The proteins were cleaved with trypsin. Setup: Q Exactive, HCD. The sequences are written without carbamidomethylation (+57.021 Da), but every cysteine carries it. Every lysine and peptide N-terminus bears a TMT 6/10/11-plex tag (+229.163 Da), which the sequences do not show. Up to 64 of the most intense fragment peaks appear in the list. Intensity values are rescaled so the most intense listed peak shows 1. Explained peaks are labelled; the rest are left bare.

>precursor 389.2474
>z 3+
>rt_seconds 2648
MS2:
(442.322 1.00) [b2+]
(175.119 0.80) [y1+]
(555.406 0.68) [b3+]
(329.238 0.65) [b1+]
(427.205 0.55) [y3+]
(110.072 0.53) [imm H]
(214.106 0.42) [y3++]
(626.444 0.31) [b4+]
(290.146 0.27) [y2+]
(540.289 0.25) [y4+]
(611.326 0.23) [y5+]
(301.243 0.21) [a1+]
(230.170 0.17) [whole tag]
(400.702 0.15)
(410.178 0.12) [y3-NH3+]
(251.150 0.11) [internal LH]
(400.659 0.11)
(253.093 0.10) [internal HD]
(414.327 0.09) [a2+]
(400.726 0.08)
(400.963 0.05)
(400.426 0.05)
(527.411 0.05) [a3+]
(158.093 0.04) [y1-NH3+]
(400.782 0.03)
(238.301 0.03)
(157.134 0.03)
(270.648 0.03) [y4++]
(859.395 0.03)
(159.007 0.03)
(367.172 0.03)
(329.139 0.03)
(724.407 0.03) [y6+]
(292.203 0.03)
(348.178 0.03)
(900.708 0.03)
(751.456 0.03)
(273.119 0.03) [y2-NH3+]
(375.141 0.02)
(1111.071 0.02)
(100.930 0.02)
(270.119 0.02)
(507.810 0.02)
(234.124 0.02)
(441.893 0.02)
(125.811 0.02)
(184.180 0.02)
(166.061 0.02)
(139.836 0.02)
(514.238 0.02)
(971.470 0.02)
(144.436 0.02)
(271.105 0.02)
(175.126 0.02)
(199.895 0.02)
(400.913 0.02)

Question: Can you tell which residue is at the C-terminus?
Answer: Arginine, symbol R.

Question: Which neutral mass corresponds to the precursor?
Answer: 1164.720 Da = 3 × (m/z − 1.00728).

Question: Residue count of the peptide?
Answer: It has 8 residues.

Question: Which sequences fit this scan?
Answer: VLLALHDR (confidence 99%)

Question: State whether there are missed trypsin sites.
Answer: No site was missed.

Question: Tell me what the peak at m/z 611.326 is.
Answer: The ion observed at m/z 611.326 is y5+. It represents the last 5 residues (ALHDR), charge 1+.

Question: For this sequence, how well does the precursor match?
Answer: The calculated m/z comes out at 389.2467, for an error of +1.9 ppm.